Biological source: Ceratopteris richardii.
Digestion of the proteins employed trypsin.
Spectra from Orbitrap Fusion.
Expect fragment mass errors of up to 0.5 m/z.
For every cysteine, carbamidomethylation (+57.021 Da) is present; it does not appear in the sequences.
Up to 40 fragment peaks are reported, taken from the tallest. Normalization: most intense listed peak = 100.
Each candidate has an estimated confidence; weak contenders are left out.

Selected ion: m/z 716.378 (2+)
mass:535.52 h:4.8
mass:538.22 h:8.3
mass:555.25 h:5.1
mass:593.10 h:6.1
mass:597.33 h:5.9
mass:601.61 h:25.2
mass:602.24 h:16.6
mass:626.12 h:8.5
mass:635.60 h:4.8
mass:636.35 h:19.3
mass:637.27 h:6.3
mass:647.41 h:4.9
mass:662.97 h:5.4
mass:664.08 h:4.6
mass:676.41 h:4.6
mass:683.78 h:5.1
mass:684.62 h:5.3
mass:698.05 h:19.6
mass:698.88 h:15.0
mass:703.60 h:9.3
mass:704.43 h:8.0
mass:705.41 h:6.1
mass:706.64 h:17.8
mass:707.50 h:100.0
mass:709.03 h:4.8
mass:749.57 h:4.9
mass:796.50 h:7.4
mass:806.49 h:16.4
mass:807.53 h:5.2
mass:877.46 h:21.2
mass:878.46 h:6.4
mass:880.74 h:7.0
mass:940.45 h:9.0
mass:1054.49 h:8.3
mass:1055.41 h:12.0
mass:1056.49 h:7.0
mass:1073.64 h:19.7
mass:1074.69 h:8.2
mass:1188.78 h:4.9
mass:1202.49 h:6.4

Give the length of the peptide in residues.
14 residues long.

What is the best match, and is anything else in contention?
1. QDDPVAGITALFGK, probability 99%

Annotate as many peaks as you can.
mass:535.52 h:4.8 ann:?
mass:538.22 h:8.3 ann:b5-17
mass:555.25 h:5.1 ann:b5
mass:593.10 h:6.1 ann:?
mass:597.33 h:5.9 ann:?
mass:601.61 h:25.2 ann:?
mass:602.24 h:16.6 ann:?
mass:626.12 h:8.5 ann:b6
mass:635.60 h:4.8 ann:?
mass:636.35 h:19.3 ann:y6
mass:637.27 h:6.3 ann:y6 M+1
mass:647.41 h:4.9 ann:?
mass:662.97 h:5.4 ann:?
mass:664.08 h:4.6 ann:?
mass:676.41 h:4.6 ann:?
mass:683.78 h:5.1 ann:?
mass:684.62 h:5.3 ann:?
mass:698.05 h:19.6 ann:?
mass:698.88 h:15.0 ann:?
mass:703.60 h:9.3 ann:?
mass:704.43 h:8.0 ann:?
mass:705.41 h:6.1 ann:?
mass:706.64 h:17.8 ann:?
mass:707.50 h:100.0 ann:p-18(2+)
mass:709.03 h:4.8 ann:?
mass:749.57 h:4.9 ann:y7
mass:796.50 h:7.4 ann:b8
mass:806.49 h:16.4 ann:y8
mass:807.53 h:5.2 ann:y8 M+1
mass:877.46 h:21.2 ann:y9
mass:878.46 h:6.4 ann:y9 M+1
mass:880.74 h:7.0 ann:?
mass:940.45 h:9.0 ann:a10
mass:1054.49 h:8.3 ann:?
mass:1055.41 h:12.0 ann:?
mass:1056.49 h:7.0 ann:?
mass:1073.64 h:19.7 ann:y11
mass:1074.69 h:8.2 ann:y11 M+1
mass:1188.78 h:4.9 ann:y12
mass:1202.49 h:6.4 ann:?

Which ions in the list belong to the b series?
b5, b6 and b8.

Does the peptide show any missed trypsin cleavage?
Missed cleavages: none.